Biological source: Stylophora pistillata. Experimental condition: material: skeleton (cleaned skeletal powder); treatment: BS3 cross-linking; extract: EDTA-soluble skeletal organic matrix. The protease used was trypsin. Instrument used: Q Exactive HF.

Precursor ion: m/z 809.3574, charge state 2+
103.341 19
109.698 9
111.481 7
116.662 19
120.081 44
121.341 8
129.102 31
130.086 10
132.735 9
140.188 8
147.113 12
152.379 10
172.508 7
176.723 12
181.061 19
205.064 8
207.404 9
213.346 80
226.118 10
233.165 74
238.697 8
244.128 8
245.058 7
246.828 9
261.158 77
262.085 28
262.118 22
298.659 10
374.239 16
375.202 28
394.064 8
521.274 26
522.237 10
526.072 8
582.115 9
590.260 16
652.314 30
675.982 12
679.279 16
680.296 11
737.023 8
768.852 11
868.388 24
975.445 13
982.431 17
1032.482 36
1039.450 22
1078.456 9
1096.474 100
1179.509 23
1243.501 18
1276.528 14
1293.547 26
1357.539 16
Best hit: IFNM[+15.9949]GGNSEMM[+15.9949]LNK
Confidence: high, 90%
Lower-ranked matches: IFNM[+15.9949]GGNSEM[+15.9949]MLNK [very low, 5%]
Modifications: oxidation on M4 and oxidation on M11
Monoisotopic mass: 1616.6997 Da
Precursor mass error: +0.3 ppm
Explained intensity: 62%
Bond coverage: 10 of 13
Measured neutral mass: 1616.700 Da
Order not shown by the fragments: I1-F2, S8-E9, L12-N13
Peak annotations (best match): 120.08 [F immonium] | 129.10 [y1-H2O] | 130.09 [y1-NH3] | 147.11 [y1] | 205.06 [int. M[+15.9949]G] | 233.17 [a2] | 244.13 [y2-NH3] | 261.16 [b2] | 262.09 [int. NM[+15.9949]] | 262.12 [int. FN] | 374.24 [y3] | 375.20 [b3] | 521.27 [y4] | 522.24 [b4] | 652.31 [y5] | 679.28 [y12++] | 868.39 [y7] | 982.43 [y8] | 1039.45 [y9] | 1078.46 [y10-H2O] | 1096.47 [y10] | 1179.51 [y11-CH4SO] | 1243.50 [y11] | 1293.55 [y12-CH4SO]